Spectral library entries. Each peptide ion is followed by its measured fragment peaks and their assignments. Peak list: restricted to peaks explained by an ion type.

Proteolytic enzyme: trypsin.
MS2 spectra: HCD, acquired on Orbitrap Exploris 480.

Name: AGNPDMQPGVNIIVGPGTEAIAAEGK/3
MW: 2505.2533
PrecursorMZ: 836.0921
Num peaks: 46
127.0867 7 PG-CO internal
129.1021 16 y1-H2O
130.0863 6 y1-NH3
147.1129 15 y1
155.0816 8 PG internal
157.1335 9 AI-CO internal
185.1280 20 AI internal
185.1650 9 IV-CO internal
200.1391 10 NI-CO internal
204.1342 18 y2
212.1021 13 NP internal
213.1595 6 IV internal
228.1336 7 NI internal
243.1076 16 b3
270.1803 20 IVG internal
333.1771 7 y3
368.1916 25 PGVN internal
404.2124 10 y4
472.1861 10 PDMQ internal
475.2485 22 y5
481.2789 20 PGVNI internal
513.2642 9 y11-H2O²⁺
522.2728 40 y11²⁺
541.7750 8 y12-H2O²⁺
550.7832 19 y12²⁺
586.2247 16 b6
588.3354 11 y6
594.3629 16 PGVNII internal
659.3780 16 y7
697.2498 22 b7-NH3
714.2857 46 b7
788.4164 13 y8
868.3634 6 b9
889.4626 13 y9
896.9967 8 y19²⁺
946.4756 14 y10
967.4288 23 b10
1043.5344 92 y11
1081.4797 45 b11
1100.5564 100 y12
1177.5349 8 b12-NH3
1194.5530 58 b12
1199.6215 69 y13
1307.6294 14 b13
1312.7052 13 y14
1425.7823 7 y15
Confidence: very strong, 99%

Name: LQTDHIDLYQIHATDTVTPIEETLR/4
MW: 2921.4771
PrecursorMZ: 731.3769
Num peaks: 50
101.0711 3 Q immonium
102.0554 2 E immonium
110.0712 7 H immonium
136.0759 6 Y immonium
171.1132 3 TP-CO internal
173.1290 2 TV-CO internal
175.1187 7 y1
183.1137 2 TV-H2O internal
183.1493 23 PI-CO internal
199.1075 2 TP internal
201.1235 4 TV internal
211.1441 10 PI internal
242.1496 6 b2
288.2022 2 y2
325.1875 2 b3-H2O
340.1884 4 PIE internal
372.2258 3 y3-NH3
389.2506 6 y3
420.2350 2 y7-H2O²⁺
429.2402 70 y7²⁺
479.7642 16 y8²⁺
518.2951 15 y4
595.2810 5 b5
614.3081 2 b10²⁺
629.3317 4 y5-H2O
647.3364 54 y5
689.3475 4 b18³⁺
708.3608 8 b6
739.3756 7 b12²⁺
760.4201 25 y6
774.8951 9 b13²⁺
823.3985 5 b7
825.4187 5 b14²⁺
857.4728 100 y7
873.9308 2 b15-H2O²⁺
874.4341 3 b15-H2O²⁺ 13C
882.9329 14 b15²⁺
883.4313 17 b15²⁺ 13C
924.4521 32 b16-H2O²⁺
933.4564 29 b16²⁺
936.4838 4 b8
958.5208 14 y8
973.9824 18 b17-H2O²⁺
982.9880 14 b17²⁺
1024.5142 18 b18-H2O²⁺
1033.5194 10 b18²⁺
1099.5482 5 b9
1227.6066 5 b10
1340.6840 9 b11
1477.7356 2 b12
Confidence: very strong, 99%

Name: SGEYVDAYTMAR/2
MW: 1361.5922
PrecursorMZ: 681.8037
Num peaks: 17
102.0549 21 E immonium
117.0655 5 a2
136.0754 23 Y immonium
145.0605 22 b2
175.1189 16 y1
274.1026 45 b3
378.1650 26 YVD internal
409.1695 7 a4
437.1635 18 b4
478.2450 10 y4
508.2389 5 a5
536.2318 6 b5
641.3074 23 y5
712.3442 30 y6
827.3700 100 y7
926.4381 62 y8
1089.5013 28 y9
Confidence: very strong, 99%